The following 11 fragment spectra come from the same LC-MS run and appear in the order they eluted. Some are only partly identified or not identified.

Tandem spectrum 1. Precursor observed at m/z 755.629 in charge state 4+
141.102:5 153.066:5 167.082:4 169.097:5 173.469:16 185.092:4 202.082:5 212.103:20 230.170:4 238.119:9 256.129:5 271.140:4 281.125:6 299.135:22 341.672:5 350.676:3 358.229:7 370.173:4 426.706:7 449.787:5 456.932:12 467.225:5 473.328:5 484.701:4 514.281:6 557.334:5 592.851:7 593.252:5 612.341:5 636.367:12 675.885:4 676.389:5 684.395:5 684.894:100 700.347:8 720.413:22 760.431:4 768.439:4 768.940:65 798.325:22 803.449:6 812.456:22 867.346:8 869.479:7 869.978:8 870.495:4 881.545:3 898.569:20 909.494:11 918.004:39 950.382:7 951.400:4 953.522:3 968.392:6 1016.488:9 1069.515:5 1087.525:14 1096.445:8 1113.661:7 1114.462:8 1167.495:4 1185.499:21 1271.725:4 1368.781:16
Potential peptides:
1. [+229.1629]-QS[+79.9663]SGESTQAPNSPAPSASQPATRPK[+229.1629]: 0.55
2. [+229.1629]-QSS[+79.9663]GESTQAPNSPAPSASQPATRPK[+229.1629]: 0.40
The fragments leave the site open.
What each peak is (top candidate):
int. AP-CO 141.102
int. SP-H2O 167.082
int. AP 169.097
int. SP 185.092
int. NS 202.082
int. PN 212.103
cleaved tag 230.170
int. SPA-H2O 238.119
int. SPA 256.129
int. PNS-H2O 281.125
int. PNS 299.135
b1 358.229
int. APNS 370.173
y6 2+ 449.787
y11 3+ 456.932
int. PNSPA 467.225
y2 473.328
b3-H3PO4 514.281
y8 2+ 557.334
y9 2+ 592.851
y16 3+ 612.341
y10 2+ 636.367
y11-H2O 2+ 675.885
y11-H2O 2+ iso1 676.389
y11 2+ 684.894
b5-H3PO4 700.347
y12 2+ 720.413
y13-NH3 2+ 760.431
y13 2+ 768.940
b5 798.325
y14-H2O 2+ 803.449
y14 2+ 812.456
b6-H2O 867.346
y15 2+ 869.479
y15 2+ iso1 869.978
y6-NH3 881.545
y6 898.569
y16-NH3 2+ 909.494
y16 2+ 918.004
y17 2+ 953.522
b7-H2O 968.392
b8-H3PO4 1016.488
b9-H3PO4 1087.525
b8-H2O 1096.445
y8 1113.661
b8 1114.462
b9-H2O 1167.495
b9 1185.499
y10 1271.725
y11 1368.781

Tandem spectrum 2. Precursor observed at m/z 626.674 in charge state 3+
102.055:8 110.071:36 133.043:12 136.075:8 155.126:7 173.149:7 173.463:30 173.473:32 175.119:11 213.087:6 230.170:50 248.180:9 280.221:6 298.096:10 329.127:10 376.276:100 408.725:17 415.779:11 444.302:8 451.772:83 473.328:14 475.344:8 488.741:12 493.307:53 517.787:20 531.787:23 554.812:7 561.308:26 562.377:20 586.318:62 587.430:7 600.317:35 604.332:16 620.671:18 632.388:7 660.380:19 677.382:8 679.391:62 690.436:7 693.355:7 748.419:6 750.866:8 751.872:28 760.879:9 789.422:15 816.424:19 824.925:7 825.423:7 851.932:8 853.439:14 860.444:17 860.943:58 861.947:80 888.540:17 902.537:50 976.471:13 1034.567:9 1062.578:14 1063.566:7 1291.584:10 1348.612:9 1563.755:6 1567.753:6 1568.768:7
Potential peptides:
1. [+229.1629]-K[+229.1629]AEDC[+57.0215]HWN[+0.9840]K[+229.1629] with an M+2 precursor: 0.90
Theoretical neutral mass: 1874.9918 Da; Share of listed intensity explained: 32%
What each peak is:
immonium E 102.055
immonium H 110.071
immonium C(cam) 133.043
cleaved tag 230.170
y1 376.276
b4 2+ 451.772
b5 2+ 531.787
b1 587.430
b6 2+ 600.317
y3 677.382
b7 2+ 693.355
b8 2+ 750.866
b4 902.537

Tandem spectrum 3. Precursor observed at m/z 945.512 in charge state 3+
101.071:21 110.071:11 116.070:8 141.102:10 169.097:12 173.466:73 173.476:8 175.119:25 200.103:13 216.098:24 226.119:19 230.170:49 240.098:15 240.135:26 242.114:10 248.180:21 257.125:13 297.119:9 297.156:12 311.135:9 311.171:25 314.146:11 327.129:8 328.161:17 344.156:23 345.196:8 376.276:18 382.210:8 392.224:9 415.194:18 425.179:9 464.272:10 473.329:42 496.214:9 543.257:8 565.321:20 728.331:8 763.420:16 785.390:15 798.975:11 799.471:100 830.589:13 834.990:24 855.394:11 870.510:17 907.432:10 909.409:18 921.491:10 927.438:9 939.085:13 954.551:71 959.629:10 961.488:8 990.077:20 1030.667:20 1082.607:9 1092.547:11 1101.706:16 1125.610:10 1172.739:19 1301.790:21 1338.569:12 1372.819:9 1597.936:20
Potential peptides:
1. SQQAQQGQAPAAAPQAEAAAEK[+229.1629]PK[+229.1629]: 0.99
Theoretical neutral mass: 2833.5088 Da; Share of listed intensity explained: 66%; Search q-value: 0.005
What each peak is:
immonium Q 101.071
int. AP-CO 141.102
int. AP 169.097
int. QA 200.103
b2 216.098
int. PQ 226.119
cleaved tag 230.170
int. APA 240.135
int. QQ 257.125
int. QAP 297.156
int. APAA 311.171
int. QQG 314.146
b3-NH3 327.129
int. QQA 328.161
b3 344.156
y1 376.276
b4 415.194
y2 473.329
b5 543.257
b7 728.331
y11 2+ 799.471
y3 830.589
y12 2+ 834.990
y13 2+ 870.510
b9-H2O 909.409
b9 927.438
y15 2+ 954.551
y4 959.629
y16 2+ 990.077
y5 1030.667
y18 2+ 1082.607
y6 1101.706
y7 1172.739
y8 1301.790
y9 1372.819
y11 1597.936

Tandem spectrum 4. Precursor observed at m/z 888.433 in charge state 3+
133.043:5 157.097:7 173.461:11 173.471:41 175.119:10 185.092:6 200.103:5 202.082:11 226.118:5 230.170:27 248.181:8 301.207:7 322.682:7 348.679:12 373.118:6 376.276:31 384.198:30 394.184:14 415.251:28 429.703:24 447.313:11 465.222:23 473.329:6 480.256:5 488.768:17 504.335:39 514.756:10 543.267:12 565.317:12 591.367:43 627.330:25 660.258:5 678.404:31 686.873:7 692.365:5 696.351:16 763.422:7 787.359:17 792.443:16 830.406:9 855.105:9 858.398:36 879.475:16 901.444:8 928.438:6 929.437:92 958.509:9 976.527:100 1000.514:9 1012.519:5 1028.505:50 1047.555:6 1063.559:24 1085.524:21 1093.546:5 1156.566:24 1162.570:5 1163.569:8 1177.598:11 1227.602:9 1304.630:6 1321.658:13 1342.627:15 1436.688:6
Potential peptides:
1. [+229.1629]-ANPDC[+57.0215]AAVGAAN[+0.9840]GSNSPSNSSGAK[+229.1629]: 0.90
Theoretical neutral mass: 2662.2659 Da; Share of listed intensity explained: 72%
What each peak is:
immonium C(cam) 133.043
int. VG 157.097
int. SP 185.092
int. GAA 200.103
int. SN 202.082
cleaved tag 230.170
b1 301.207
int. PDC[+57.0215] 373.118
y1 376.276
b2 415.251
y2 447.313
y8-NH3 2+ 480.256
y8 2+ 488.768
y3 504.335
y4 591.367
b4 627.330
y5 678.404
b5 787.359
y6 792.443
a6 830.406
b6 858.398
y7 879.475
a7 901.444
b7 929.437
y8-H2O 958.509
y8 976.527
a8 1000.514
b8 1028.505
y9 1063.559
b9 1085.524
b10 1156.566
y10 1177.598
b11 1227.602
y12-NH3 1304.630
y12 1321.658
b12 1342.627
y13 1436.688

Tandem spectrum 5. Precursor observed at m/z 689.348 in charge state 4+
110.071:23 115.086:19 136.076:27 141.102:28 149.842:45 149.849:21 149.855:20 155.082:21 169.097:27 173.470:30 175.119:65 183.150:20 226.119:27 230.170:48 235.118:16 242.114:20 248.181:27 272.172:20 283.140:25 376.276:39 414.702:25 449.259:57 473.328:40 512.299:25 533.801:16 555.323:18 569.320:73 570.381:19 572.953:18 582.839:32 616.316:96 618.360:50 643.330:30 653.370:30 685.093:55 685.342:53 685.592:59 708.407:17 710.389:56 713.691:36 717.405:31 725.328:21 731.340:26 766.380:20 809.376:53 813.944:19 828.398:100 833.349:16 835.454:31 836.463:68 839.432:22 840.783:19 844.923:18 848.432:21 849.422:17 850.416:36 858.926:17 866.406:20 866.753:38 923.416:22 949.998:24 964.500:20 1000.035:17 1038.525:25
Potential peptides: unknown

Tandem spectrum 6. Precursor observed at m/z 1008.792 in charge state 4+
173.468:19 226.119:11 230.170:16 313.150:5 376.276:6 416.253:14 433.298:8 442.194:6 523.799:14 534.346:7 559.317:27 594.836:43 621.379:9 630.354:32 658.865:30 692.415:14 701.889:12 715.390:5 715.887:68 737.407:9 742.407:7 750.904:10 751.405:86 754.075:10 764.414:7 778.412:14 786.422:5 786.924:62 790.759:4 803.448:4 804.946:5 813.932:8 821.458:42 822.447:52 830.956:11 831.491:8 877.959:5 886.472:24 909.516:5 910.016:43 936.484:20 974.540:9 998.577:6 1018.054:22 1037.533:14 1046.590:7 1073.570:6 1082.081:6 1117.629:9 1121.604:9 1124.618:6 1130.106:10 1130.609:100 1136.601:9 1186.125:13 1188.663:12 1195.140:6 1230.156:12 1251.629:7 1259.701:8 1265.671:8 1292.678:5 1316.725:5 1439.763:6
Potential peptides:
1. [+229.1629]-K[+229.1629]EDSGAAAAGNAAAQPQSEPLK[+229.1629]DVTN[+0.9840]EASTGK[+229.1629] with an M+1 precursor: 0.90
Theoretical neutral mass: 4030.1266 Da; Share of listed intensity explained: 89%
What each peak is:
int. QP 226.119
cleaved tag 230.170
int. PQS 313.150
y1 376.276
b3 2+ 416.253
y2 433.298
int. PQSE 442.194
b6 2+ 523.799
y3 534.346
b7 2+ 559.317
b8 2+ 594.836
y4 621.379
b9 2+ 630.354
b10 2+ 658.865
y5 692.415
b11 2+ 715.887
b12-H2O 2+ 742.407
b12 2+ 751.405
y17 3+ 754.075
b13-NH3 2+ 778.412
b13 2+ 786.924
y6-H2O 803.448
y11 2+ 804.946
b14-NH3 2+ 813.932
y6 821.458
b14 2+ 822.447
b3 831.491
b15-NH3 2+ 877.959
b15 2+ 886.472
y13 2+ 910.016
y7 936.484
y14 2+ 974.540
y15 2+ 1018.054
y8 1037.533
b6 1046.590
y16-NH3 2+ 1073.570
y16 2+ 1082.081
b7 1117.629
y17-H2O 2+ 1121.604
y17 2+ 1130.609
y9 1136.601
y18-NH3 2+ 1186.125
b8 1188.663
y19 2+ 1230.156
y10 1251.629
b9 1259.701
y20 2+ 1265.671
y21-NH3 2+ 1292.678
b10 1316.725
b23-NH3 2+ 1439.763

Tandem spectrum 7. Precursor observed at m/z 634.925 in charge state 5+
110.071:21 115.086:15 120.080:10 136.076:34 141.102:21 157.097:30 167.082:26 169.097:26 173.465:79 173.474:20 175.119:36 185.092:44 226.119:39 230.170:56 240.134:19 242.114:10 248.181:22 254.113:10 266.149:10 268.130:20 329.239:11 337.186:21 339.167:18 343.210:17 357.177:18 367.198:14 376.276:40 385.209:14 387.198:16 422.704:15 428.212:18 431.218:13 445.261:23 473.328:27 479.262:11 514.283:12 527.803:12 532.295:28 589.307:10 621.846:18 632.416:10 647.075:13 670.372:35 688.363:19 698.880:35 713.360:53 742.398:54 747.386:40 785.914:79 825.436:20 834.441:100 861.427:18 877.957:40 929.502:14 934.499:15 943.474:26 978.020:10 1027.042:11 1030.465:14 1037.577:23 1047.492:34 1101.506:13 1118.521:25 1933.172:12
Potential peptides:
1. [+229.1629]-TNSTNNADAPSLSPSSGPSTPLRPSSIER with an M+1 precursor: 0.99
Theoretical neutral mass: 3168.5850 Da; Share of listed intensity explained: 58%; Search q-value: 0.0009
What each peak is:
int. AP-CO 141.102
int. PS-CO 157.097
int. PS-H2O 167.082
int. AP 169.097
y1 175.119
int. PS 185.092
cleaved tag 230.170
int. SGP 242.114
int. PSLS 385.209
b2 445.261
b3-H2O 514.283
y9 2+ 527.803
b3 532.295
y11 2+ 621.846
y12 2+ 670.372
y6 688.363
y13 2+ 698.880
y14 2+ 742.398
b5 747.386
y15 2+ 785.914
y16-H2O 2+ 825.436
y16 2+ 834.441
b6 861.427
y17 2+ 877.957
y18 2+ 934.499
y19 2+ 978.020
b8-NH3 1030.465
y9-NH3 1037.577
b8 1047.492
b9-NH3 1101.506
b9 1118.521

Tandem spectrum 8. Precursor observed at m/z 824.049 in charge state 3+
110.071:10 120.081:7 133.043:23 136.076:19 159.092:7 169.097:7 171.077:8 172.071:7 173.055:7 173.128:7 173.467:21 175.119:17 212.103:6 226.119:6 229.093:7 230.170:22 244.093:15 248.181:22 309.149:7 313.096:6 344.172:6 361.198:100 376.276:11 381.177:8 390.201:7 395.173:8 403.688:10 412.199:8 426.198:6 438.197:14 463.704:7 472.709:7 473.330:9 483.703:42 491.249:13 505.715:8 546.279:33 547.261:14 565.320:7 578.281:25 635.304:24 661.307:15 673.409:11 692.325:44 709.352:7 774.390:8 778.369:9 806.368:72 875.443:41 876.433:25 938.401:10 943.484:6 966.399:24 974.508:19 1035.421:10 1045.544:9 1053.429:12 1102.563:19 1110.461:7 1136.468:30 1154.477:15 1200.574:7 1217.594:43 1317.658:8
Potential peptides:
1. [+229.1629]-C[+57.0215]TSGGNC[+57.0215]STVN[+0.9840]GAVTIDANWR: 0.90
Theoretical neutral mass: 2469.1216 Da; Share of listed intensity explained: 67%
What each peak is:
immonium C(cam) 133.043
immonium W 159.092
int. GN 172.071
int. N[+0.9840]G 173.055
y1 175.119
int. GGN 229.093
cleaved tag 230.170
int. N[+0.9840]GA 244.093
y2-NH3 344.172
y2 361.198
b1 390.201
b2 491.249
y4 546.279
b3 578.281
b4 635.304
y5 661.307
b5 692.325
y13 2+ 709.352
y6 774.390
a6 778.369
b6 806.368
y7 875.443
a7 938.401
b7 966.399
y8 974.508
b8-H2O 1035.421
y9 1045.544
b8 1053.429
y10 1102.563
b9-H2O 1136.468
b9 1154.477
y11-NH3 1200.574
y11 1217.594

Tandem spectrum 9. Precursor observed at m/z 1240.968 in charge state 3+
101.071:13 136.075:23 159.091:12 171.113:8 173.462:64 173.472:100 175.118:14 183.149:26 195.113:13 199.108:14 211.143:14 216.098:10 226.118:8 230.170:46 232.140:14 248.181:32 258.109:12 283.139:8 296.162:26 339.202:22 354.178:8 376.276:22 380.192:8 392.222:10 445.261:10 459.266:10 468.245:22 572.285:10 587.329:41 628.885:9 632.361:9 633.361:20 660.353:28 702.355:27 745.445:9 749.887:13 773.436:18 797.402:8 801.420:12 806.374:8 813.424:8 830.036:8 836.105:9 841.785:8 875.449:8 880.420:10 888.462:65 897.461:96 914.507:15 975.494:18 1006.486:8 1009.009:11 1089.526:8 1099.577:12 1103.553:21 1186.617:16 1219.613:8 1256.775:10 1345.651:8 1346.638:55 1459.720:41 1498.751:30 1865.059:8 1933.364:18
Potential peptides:
1. [+229.1629]-SQSQLDSQQDLPIQEPPTPSQSGQLVDQNIGR with an M+1 precursor: 0.95
Theoretical neutral mass: 3718.8601 Da; Share of listed intensity explained: 64%; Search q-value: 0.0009
What each peak is:
immonium Q 101.071
int. IG 171.113
y1 175.118
int. LP-CO 183.149
int. PP 195.113
int. PT 199.108
int. LP 211.143
int. QS 216.098
cleaved tag 230.170
y2 232.140
int. QE 258.109
int. PPT 296.162
int. PIQ 339.202
b2 445.261
y4 459.266
int. PIQE 468.245
y5 587.329
a4 632.361
a4 iso1 633.361
b4 660.353
y6 702.355
a5 745.445
y14 2+ 749.887
b5 773.436
y7 801.420
b6 888.462
y17 2+ 897.461
y8 914.507
b7 975.494
y10 1099.577
b8 1103.553
y11 1186.617
b10 1346.638
b11 1459.720
y14 1498.751

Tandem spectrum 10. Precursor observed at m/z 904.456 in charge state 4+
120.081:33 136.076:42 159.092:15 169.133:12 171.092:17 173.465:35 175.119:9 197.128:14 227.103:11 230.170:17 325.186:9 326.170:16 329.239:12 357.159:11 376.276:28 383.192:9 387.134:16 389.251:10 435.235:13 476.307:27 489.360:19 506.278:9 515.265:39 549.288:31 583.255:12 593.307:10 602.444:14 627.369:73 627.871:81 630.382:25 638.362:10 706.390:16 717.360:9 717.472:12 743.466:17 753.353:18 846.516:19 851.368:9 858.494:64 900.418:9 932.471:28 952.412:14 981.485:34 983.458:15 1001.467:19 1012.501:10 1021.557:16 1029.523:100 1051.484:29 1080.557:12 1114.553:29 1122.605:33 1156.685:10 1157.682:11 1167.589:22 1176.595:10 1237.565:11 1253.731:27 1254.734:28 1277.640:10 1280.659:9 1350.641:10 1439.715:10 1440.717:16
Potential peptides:
1. [+229.1629]-VFPGIDYTPLNTQYPEC[+57.0215]LTFPPSQNN[+0.9840]ITR with an M+2 precursor: 0.25
2. [+229.1629]-VFPGIDYTPLNTQYPEC[+57.0215]LTFPPSQNNITR with an M+3 precursor: 0.20
3. [+229.1629]-VFPGIDYTPLN[+0.9840]TQYPEC[+57.0215]LTFPPSQNNITR with an M+2 precursor: 0.20
4. [+229.1629]-VFPGIDYTPLNTQYPEC[+57.0215]LTFPPSQN[+0.9840]NITR with an M+2 precursor: 0.10
The 1 Da shift has two readings: isotope or deamidation.
What each peak is (top candidate):
immonium F 120.081
immonium Y 136.076
y1 175.119
cleaved tag 230.170
int. PLN 325.186
b1 329.239
int. PGID 383.192
int. PEC[+57.0215] 387.134
y3 389.251
b2 476.307
b4 630.382
int. PLNTQY 717.360
b5 743.466
b6 858.494
b7 1021.557
b8 1122.605

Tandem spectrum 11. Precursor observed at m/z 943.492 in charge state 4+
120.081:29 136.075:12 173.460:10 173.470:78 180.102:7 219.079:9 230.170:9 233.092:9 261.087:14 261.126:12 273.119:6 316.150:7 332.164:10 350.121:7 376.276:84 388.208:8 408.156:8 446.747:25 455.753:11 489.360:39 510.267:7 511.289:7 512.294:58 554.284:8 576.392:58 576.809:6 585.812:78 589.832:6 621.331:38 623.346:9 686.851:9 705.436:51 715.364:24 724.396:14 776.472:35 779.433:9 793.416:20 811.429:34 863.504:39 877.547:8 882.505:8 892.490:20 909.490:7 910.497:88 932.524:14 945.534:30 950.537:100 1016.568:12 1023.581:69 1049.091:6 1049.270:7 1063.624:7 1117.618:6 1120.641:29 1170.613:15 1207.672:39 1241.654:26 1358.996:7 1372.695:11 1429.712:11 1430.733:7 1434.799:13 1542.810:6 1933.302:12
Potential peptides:
1. [+229.1629]-YN[+0.9840]LTSVLM[+15.9949]AMGITDVFSSSANLSGISSAESLK[+229.1629] with an M+2 precursor: 0.55
2. [+229.1629]-YNLTSVLM[+15.9949]AMGITDVFSSSANLSGISSAESLK[+229.1629] with an M+3 precursor: 0.20
3. [+229.1629]-YNLTSVLMAM[+15.9949]GITDVFSSSANLSGISSAESLK[+229.1629] with an M+3 precursor: 0.10
What each peak is (top candidate):
immonium F 120.081
immonium Y 136.075
cleaved tag 230.170
int. SAN 273.119
int. TDV 316.150
int. LM[+15.9949]A 332.164
int. M[+15.9949]AM 350.121
y1 376.276
y2 489.360
y3 576.392
y4 705.436
y5 776.472
y6 863.504
y7-H2O 932.524
y7 950.537
y8 1063.624
y9 1120.641
y10 1207.672
y12 1434.799

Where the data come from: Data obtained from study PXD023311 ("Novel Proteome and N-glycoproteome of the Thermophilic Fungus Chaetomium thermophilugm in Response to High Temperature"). The sample was obtained from Thermochaetoides thermophila. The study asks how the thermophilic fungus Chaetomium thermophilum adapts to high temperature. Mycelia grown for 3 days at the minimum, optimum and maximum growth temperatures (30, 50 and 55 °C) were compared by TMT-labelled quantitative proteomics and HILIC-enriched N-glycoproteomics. Conditions of this sample: strain: CGMCC 3.17990; material: mycelium; medium: CCM medium; time: 3 days growth; temperature: 30, 50 and 55 °C mixed in one TMT set; fraction: 3. Cleavage enzyme: trypsin. These are HCD spectra acquired on Q Exactive Plus.